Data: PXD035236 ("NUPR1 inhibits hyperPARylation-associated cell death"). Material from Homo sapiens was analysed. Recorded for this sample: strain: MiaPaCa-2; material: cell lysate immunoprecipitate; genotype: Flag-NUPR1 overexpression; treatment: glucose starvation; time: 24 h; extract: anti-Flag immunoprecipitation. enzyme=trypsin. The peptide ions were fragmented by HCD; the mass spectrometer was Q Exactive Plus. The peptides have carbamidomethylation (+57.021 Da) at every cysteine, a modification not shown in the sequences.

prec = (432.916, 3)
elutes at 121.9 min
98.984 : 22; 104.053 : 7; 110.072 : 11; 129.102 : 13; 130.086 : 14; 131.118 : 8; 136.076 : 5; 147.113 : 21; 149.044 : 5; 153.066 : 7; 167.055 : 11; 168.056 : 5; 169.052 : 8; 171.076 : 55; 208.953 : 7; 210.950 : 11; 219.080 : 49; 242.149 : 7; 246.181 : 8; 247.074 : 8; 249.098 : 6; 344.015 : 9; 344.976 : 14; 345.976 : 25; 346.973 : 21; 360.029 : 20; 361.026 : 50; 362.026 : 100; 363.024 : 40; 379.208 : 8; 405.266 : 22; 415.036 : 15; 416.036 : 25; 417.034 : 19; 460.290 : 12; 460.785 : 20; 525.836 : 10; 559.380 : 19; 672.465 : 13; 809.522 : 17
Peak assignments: 104.053 = immonium M; 110.072 = immonium H; 129.102 = y1-H2O; 130.086 = y1-NH3; 147.113 = y1; 219.080 = a2; 246.181 = y2; 247.074 = b2; 379.208 = LQH internal; 405.266 = y7^2; 460.290 = y8-H2O^2; 460.785 = y8-NH3^2; 525.836 = y9^2; 559.380 = y5; 672.465 = y6; 809.522 = y7
Peptide candidates:
#1 DMLQHISLLVK	secure, 99%
Modified residues: none
Formula: C58H101N15O16S
Calculated mass: 1295.7271 Da
Share of listed intensity explained: 34%
Backbone bonds with an ion: 6 of 10
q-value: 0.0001
Protein match: Carboxyl-terminal PDZ ligand of neuronal nitric oxide synthase protein (NOS1AP, O75052)
Organism: Homo sapiens
Neutral mass: 1295.726 Da
Stretches of unproven order: D1-M2, L3-Q4, S7-L9